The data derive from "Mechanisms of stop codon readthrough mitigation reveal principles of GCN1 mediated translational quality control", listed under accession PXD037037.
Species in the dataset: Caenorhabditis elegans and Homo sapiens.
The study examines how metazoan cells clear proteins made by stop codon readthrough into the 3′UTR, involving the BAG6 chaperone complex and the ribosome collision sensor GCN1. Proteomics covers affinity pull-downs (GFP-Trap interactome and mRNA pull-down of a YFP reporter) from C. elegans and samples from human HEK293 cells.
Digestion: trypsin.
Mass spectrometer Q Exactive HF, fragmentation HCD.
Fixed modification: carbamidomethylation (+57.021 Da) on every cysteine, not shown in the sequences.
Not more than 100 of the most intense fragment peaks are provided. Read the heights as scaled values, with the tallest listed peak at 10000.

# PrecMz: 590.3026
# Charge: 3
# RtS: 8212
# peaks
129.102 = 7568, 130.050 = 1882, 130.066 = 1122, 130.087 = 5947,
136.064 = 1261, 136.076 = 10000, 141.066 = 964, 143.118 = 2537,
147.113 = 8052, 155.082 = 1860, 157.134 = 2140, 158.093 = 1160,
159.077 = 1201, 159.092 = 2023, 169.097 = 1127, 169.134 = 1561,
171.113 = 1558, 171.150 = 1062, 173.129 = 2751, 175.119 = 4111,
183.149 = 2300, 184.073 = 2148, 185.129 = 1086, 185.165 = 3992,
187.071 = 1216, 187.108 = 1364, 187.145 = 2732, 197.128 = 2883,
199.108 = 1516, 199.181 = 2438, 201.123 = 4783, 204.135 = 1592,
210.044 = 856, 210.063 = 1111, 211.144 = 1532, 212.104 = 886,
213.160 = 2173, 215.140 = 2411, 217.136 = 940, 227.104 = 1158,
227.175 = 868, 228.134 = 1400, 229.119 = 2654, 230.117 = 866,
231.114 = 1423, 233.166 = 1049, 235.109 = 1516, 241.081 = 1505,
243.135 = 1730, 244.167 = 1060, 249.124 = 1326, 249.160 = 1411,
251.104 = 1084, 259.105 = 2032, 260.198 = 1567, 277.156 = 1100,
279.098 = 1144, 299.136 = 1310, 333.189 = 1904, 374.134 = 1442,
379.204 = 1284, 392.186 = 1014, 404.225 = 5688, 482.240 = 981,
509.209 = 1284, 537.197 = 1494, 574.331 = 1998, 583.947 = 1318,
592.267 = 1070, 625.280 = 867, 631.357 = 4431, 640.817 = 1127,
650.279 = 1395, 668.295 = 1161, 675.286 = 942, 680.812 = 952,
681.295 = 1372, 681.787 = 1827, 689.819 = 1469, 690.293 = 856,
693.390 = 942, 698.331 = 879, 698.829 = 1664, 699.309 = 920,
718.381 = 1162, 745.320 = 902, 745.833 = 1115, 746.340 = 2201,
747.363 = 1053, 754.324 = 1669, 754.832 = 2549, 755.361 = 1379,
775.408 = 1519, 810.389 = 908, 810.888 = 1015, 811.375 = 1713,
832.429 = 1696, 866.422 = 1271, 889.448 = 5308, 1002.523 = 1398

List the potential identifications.
EFDYLVIGGGSGGIASAR
Reliability: confident, 99%

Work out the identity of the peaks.
136.076: immonium Y; 158.093: y1-NH3; 175.119: y1; 228.134: internal-IGG; 249.124: a2; 259.105: b2-H2O; 333.189: y3; 374.134: b3-H2O; 379.204: y9-H2O(2+); 404.225: y4; 537.197: b4-H2O; 574.331: y6; 631.357: y7; 650.279: b5-H2O; 668.295: b5; 718.381: y8; 775.408: y9; 832.429: y10; 889.448: y11

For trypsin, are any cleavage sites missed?
Missed cleavages: none.

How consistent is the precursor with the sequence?
Calculated m/z 590.3003 implies an error of +3.8 ppm.

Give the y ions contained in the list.
y1, y3, y4, y6, y7, y8, y9, y10 and y11.

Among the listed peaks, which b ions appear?
b5.